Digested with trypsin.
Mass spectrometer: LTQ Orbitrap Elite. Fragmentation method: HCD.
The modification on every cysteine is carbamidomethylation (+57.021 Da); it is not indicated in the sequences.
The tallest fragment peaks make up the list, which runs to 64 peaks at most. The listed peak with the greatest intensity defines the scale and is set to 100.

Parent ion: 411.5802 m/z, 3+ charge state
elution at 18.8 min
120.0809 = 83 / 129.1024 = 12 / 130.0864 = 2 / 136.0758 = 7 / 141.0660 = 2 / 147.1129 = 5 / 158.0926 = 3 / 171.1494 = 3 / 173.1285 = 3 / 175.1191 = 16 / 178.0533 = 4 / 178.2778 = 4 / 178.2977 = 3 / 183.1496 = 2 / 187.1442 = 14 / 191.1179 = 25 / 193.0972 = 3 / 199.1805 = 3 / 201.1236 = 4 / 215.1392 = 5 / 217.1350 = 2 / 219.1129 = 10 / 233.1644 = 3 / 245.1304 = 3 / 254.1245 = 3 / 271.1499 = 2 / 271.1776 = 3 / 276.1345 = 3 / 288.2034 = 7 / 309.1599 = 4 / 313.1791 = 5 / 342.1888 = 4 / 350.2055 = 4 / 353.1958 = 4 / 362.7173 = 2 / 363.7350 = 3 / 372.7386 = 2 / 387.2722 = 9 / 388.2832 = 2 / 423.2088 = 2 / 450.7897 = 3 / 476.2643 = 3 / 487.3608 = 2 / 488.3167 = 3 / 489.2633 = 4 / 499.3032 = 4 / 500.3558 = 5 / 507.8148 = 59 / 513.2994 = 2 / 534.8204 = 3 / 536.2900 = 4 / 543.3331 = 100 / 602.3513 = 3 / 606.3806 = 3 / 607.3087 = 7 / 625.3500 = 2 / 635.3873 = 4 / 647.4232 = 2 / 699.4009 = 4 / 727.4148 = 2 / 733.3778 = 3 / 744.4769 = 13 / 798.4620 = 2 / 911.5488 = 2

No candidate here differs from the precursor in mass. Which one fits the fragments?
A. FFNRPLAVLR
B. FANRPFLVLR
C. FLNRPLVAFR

Answer: B

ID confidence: near certain
Ions assigned: 120.0809 (immonium F), 158.0926 (y1-NH3), 175.1191 (y1), 191.1179 (a2), 219.1129 (b2), 245.1304 (b4++), 271.1499 (internal NR), 271.1776 (y2-NH3), 288.2034 (y2), 342.1888 (internal ANR), 372.7386 (y6++), 387.2722 (y3), 450.7897 (y7++), 499.3032 (y8-NH3++), 500.3558 (y4), 507.8148 (y8++), 534.8204 (y9-NH3++), 543.3331 (y9++), 647.4232 (y5), 733.3778 (b6), 744.4769 (y6)